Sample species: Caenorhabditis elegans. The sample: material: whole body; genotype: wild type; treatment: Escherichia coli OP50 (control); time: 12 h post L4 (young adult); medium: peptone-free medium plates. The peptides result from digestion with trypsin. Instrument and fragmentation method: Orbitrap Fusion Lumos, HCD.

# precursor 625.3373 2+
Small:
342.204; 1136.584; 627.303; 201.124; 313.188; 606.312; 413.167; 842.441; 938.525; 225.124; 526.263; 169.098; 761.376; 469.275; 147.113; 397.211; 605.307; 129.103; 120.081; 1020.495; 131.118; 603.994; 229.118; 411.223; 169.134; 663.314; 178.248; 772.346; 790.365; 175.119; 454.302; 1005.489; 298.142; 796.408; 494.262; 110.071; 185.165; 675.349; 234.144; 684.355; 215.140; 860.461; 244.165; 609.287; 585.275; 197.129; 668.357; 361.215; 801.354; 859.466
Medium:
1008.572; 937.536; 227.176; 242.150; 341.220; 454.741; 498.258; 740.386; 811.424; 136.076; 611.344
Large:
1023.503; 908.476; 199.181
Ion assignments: 147.113: y1, 234.144: y2, 397.211: y3, 498.258: y4, 611.344: y5, 740.386: y6, 811.424: y7, 908.476: y8, 454.741: y8^2, 1023.503: y9, 1136.584: y10, 227.176: b2, 342.204: b3, 129.103: y1-H2O, 1005.489: y9-H2O, 199.181: a2, 169.098: PA internal, 197.129: LT-H2O internal, 201.124: ID-CO internal, 215.140: LT internal, 229.118: ID internal, 298.142: PAE internal, 411.223: PAEL internal, 413.167: DPAE internal, 136.076: Y immonium
Proposed peptide: IIDPAELTYSK (prob. 0.99)
Modified residues: none; Chemical formula: C57H92N12O19; Error: -0.1 ppm; Share of listed intensity explained: 60%; Bond coverage: 10 of 10; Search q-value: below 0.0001; Source protein: Major sperm protein (vpr-1, O44782); Organism: Caenorhabditis elegans; Precursor neutral mass: 1248.660 Da; Residues whose order the peaks leave open: none